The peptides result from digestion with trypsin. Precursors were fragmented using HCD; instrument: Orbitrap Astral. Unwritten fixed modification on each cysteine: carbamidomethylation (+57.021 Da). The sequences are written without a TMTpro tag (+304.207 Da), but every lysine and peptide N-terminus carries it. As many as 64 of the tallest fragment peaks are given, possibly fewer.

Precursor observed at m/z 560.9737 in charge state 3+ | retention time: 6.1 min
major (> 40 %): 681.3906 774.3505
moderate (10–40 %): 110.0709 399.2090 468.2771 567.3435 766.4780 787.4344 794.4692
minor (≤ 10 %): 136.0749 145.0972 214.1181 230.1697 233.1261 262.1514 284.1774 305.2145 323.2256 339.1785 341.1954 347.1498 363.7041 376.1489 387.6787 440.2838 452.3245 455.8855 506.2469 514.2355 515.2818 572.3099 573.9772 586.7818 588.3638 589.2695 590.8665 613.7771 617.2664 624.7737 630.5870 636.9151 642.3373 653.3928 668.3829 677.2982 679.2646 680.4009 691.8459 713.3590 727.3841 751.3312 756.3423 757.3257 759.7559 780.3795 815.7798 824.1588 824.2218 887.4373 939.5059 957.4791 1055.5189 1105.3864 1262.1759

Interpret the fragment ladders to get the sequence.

The precursor ion at m/z 560.9737 carries charge 3+, so its neutral mass is 1679.899 Da.

y series, reading in from the C-terminus, initial value water plus a proton (19.018):
y2 262.1514: +243.1336 = tentatively R + S, order unknown
y3 399.2090: +137.0576 = H
y4 514.2355: +115.0265 = D
y5 677.2982: +163.0627 = Y
y6 774.3505: +97.0523 = P
y7 887.4373: +113.0868 = L/I
Gap from the last y ion to MH+: 793.47 = an open gap

The b ions, taken from the N-terminus, build up from a proton (1.007):
b1 468.2771: +467.2698 = Y with the terminal +304.21
b2 567.3435: +99.0664 = V
b3 681.3906: +114.0471 = N
b4 794.4692: +113.0786 = L/I

These singly charged ions give only part of the sequence: YVNLLPYDH{243.1336}. L is written for L/I.

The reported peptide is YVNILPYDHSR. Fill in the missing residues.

SR accounts for the 243.1336 gap (calc. 243.133).
Calculated mass 1679.896 Da; observed 1679.899 Da.

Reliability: firm
Matched peaks: 262.1514 y2; 399.2090 y3; 514.2355 y4; 677.2982 y5; 774.3505 y6; 387.6787 y6 2+; 887.4373 y7; 468.2771 b1; 567.3435 b2; 681.3906 b3; 794.4692 b4; 756.3423 y6-H2O; 757.3257 y6-NH3; 440.2838 a1; 653.3928 a3; 766.4780 a4; 214.1181 int(VN); 376.1489 int(PYD); 110.0709 imm H; 136.0749 imm Y; 305.2145 cleaved tag